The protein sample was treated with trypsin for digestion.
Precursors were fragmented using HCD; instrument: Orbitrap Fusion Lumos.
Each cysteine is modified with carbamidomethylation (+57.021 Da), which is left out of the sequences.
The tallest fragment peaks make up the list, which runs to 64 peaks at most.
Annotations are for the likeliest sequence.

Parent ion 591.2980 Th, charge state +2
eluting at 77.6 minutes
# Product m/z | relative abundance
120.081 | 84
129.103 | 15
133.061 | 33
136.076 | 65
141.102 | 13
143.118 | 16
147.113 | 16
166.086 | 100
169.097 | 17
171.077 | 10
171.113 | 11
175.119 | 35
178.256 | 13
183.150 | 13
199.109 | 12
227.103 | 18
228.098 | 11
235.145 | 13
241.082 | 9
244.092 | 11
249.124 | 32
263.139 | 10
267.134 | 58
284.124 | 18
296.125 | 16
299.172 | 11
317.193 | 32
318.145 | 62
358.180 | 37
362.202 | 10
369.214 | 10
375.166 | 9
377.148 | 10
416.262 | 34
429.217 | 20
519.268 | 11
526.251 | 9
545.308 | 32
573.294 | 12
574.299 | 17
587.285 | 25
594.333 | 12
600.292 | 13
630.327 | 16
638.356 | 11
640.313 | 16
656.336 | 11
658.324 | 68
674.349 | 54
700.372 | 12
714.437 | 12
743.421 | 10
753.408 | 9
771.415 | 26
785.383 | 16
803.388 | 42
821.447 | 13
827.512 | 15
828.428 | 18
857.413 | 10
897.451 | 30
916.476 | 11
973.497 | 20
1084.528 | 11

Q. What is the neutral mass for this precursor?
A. Subtract 1.00728 from the m/z and multiply the result by 2: 1180.581 Da.

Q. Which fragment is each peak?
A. 120.081 [F immonium], 141.102 [a(2)], 166.086 [y(1)], 169.097 [b(2)], 249.124 [y(2)-H2O], 267.134 [y(2)], 299.172 [GALG internal], 358.180 [PIM[+15.9949] internal], 377.148 [M[+15.9949]TGA internal], 429.217 [b(4)], 587.285 [b(6)], 630.327 [a(7)], 640.313 [b(7)-H2O], 658.324 [b(7)], 771.415 [b(8)], 828.428 [b(9)], 897.451 [b(10)-H2O]

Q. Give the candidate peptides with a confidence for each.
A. APIM[+15.9949]TGALGSTF (secure)